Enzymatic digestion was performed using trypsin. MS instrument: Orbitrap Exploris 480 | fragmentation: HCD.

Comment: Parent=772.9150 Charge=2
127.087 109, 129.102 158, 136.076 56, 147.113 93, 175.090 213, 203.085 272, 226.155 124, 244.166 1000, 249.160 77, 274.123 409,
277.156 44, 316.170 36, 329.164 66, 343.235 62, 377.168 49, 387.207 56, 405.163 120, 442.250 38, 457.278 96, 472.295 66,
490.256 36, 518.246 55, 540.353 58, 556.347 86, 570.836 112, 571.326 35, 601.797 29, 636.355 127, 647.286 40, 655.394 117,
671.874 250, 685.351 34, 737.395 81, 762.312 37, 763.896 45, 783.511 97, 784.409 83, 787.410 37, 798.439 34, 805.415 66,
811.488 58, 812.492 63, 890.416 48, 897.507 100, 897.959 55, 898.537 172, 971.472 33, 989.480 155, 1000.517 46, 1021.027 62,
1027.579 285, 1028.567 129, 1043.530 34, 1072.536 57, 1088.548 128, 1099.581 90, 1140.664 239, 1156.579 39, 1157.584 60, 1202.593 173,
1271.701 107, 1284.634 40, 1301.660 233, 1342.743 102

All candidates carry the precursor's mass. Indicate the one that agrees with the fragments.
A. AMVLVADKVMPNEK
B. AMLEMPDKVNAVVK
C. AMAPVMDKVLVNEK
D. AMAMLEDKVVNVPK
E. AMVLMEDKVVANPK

Answer: D, AMAMLEDKVVNVPK. b and y ions matched to peaks: 5 for A, 6 for B, 8 for C, 27 for D and 7 for E.

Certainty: 99%
Fragment ions:
244.17 → y2
274.12 → b3
1027.58 → y9
203.09 → b2
671.87 → y12^2+
1140.66 → y10
1301.66 → b12
175.09 → a2
1202.59 → b11
898.54 → y8
129.10 → y1-H2O
989.48 → b9
1088.55 → b10
636.36 → y11^2+
226.16 → y2-H2O
405.16 → b4
570.84 → y10^2+
1271.70 → y11
1342.74 → y12
783.51 → y7
457.28 → y4
147.11 → y1
556.35 → y5
737.40 → y13^2+
343.24 → y3
518.25 → b5
377.17 → a4
890.42 → b8
647.29 → b6
1284.63 → b12-NH3
762.31 → b7
316.17 → int AML
490.26 → a5
971.47 → b9-H2O
601.80 → b11^2+